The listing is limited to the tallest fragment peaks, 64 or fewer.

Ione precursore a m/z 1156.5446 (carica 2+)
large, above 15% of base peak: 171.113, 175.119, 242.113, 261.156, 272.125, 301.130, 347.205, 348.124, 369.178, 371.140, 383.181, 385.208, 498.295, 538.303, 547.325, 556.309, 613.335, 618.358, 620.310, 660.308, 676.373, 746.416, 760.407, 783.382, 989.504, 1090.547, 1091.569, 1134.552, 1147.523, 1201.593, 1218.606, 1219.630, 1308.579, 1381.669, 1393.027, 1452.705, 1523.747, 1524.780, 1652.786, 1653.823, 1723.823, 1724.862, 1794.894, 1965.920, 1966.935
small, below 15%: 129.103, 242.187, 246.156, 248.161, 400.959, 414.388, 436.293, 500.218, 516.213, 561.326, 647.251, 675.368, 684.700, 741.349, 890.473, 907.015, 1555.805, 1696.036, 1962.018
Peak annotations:
ion	m/z
y1	175.119
y2	246.156
y3	347.205
y5	547.325
y6	618.358
y7	746.416
y10	989.504
y11	1090.547
y12	1218.606
y13	1381.669
y14	1452.705
y15	1523.747
y16	1652.786
y17	1723.823
b2	171.113
b7	660.308
y12-NH3	1201.593
b4-H2O	369.178
b5-H2O	500.218
int(AAE)	272.125
int(SEM)	348.124
Best candidate: GLSEMAAEAAYQTGADQASITAR
Match probability: 99%
Lower-ranked matches: none found
PTMs: none; Precursor mass error: -0.2 ppm; Intensity explained: 49%; Bonds covered: 15 of 22; Protein's organism: Homo sapiens; Precursor neutral mass: 2311.075 Da

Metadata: Origin (species): Homo sapiens. Fragmentation technique: HCD.